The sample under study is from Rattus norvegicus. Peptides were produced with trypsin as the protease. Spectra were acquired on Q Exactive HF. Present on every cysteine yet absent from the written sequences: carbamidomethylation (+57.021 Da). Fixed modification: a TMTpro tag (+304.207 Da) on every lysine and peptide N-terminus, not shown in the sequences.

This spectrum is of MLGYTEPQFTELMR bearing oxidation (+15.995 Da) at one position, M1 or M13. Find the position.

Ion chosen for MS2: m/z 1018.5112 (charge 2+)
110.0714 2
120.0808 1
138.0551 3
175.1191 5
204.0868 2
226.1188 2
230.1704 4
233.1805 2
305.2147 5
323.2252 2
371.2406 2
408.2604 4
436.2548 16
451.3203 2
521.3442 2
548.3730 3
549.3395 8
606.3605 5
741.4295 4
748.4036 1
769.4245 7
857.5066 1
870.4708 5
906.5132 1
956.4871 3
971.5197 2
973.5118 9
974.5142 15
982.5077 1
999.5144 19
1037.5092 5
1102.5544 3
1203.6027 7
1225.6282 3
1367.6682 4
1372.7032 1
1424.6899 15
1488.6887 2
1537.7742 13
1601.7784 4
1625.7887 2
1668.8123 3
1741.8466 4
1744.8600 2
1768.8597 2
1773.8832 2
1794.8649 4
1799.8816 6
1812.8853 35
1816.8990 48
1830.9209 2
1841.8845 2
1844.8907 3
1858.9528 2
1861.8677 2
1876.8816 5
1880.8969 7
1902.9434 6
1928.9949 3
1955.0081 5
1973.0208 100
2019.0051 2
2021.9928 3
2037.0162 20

Supporting ion data: b1 at 436.2548, b2 at 549.3395 and b6 at 999.5144. Fit: M13, not M1. M13 bears the modification, and the peptide is MLGYTEPQFTELM(ox)R.

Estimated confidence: high
Fragment matches:
999.5144  b6
436.2548  b1
973.5118  y8-CH4SO
549.3395  b2
769.4245  b4
1203.6027  y10-CH4SO
870.4708  b5
606.3605  b3
305.2147  cleaved tag
175.1191  y1
1037.5092  y8
408.2604  a1
741.4295  a4
1601.7784  b11
1102.5544  y9-CH4SO
1844.8907  b13-NH3
371.2406  y3-CH4SO
971.5197  a6
521.3442  a2
120.0808  immonium F
748.4036  y6-CH4SO